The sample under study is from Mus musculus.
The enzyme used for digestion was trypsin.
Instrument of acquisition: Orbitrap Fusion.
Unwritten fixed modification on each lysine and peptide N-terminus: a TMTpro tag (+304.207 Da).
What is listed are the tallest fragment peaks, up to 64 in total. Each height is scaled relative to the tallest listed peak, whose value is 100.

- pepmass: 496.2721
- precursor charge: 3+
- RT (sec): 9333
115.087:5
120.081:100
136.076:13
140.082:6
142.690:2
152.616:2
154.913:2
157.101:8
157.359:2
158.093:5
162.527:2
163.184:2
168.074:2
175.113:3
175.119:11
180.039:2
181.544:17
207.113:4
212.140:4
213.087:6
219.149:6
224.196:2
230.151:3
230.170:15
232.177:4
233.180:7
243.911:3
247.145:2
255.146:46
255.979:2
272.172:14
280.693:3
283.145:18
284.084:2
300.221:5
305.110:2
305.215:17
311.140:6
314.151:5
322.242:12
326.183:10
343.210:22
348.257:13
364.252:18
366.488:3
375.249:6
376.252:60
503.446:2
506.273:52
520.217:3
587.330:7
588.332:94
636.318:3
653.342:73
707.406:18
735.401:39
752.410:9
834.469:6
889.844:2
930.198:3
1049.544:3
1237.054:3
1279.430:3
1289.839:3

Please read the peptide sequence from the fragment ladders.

With m/z 496.2721 and charge 3+, the precursor has a neutral mass of 1485.794 Da.

y ions: C-terminus first, starting mass water plus a proton (19.018):
y1 175.119: +156.101 = R
y2 272.172: +97.053 = P
y3 343.210: +71.038 = A
y4 506.273: +163.063 = Y
y5 653.342: +147.069 = F
y6 752.410: +99.068 = V
From: last y ion; to: whole peptide (MH+); difference: 734.39 = a gap, not read here

The b ladder begins at 1.007 (a proton) and is read from the N-terminus:
b1 376.252: +375.245 = A with the terminal +304.21
b3 588.332: +212.080 = a gap consistent with D + P
b4 735.401: +147.069 = F
b5 834.469: +99.068 = V

These singly charged ions give only part of the sequence: A(212.080 Da)FVFYAPR.

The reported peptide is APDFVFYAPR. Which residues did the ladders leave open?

The gap of 212.080 is PD, calculated 212.080.
The whole peptide comes to 1485.794 Da, against 1485.794 measured.

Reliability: almost certain
Annotated peaks: 120.081 imm. F, 136.076 imm. Y, 158.093 y(1)-NH3+, 175.119 y(1)+, 213.087 internal PD, 219.149 internal FV-CO, 247.145 internal FV, 255.146 y(2)-NH3+, 272.172 y(2)+, 283.145 internal FY-CO, 305.215 whole tag, 311.140 internal FY, 326.183 y(3)-NH3+, 343.210 y(3)+, 348.257 a(1)+, 376.252 b(1)+, 506.273 y(4)+, 588.332 b(3)+, 636.318 y(5)-NH3+, 653.342 y(5)+, 707.406 a(4)+, 735.401 b(4)+, 752.410 y(6)+, 834.469 b(5)+